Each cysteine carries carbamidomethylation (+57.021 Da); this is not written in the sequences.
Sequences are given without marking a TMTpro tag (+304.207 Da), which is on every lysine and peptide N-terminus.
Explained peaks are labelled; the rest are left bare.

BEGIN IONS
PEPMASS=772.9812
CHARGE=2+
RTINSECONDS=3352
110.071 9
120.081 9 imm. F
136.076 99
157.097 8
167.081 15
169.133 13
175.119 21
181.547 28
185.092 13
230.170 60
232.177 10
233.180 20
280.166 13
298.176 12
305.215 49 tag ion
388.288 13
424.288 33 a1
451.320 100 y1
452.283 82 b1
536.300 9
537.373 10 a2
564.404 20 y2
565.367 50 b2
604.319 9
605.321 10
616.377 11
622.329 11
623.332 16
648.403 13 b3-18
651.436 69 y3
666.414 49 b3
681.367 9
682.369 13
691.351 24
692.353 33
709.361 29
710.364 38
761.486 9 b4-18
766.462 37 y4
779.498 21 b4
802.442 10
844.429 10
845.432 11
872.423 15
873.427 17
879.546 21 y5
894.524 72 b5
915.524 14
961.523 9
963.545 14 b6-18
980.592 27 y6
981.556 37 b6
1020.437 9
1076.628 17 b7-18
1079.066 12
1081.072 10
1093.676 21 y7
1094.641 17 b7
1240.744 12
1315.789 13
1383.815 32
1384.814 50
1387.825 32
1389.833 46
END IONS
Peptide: FLTIDSIK
Match confidence: confident
Formula: C60[13C]14H123N11[15N]4O19; Share of listed intensity explained: 48%; Backbone bonds with an ion: 7 of 7; Organism: Mus musculus; Neutral mass: 1543.948 Da

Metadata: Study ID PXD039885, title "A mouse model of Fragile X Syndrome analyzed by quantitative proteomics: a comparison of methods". Organism: Mus musculus. The digestion used trypsin. Mass spectrometer: Orbitrap Eclipse. Fragmentation method: HCD.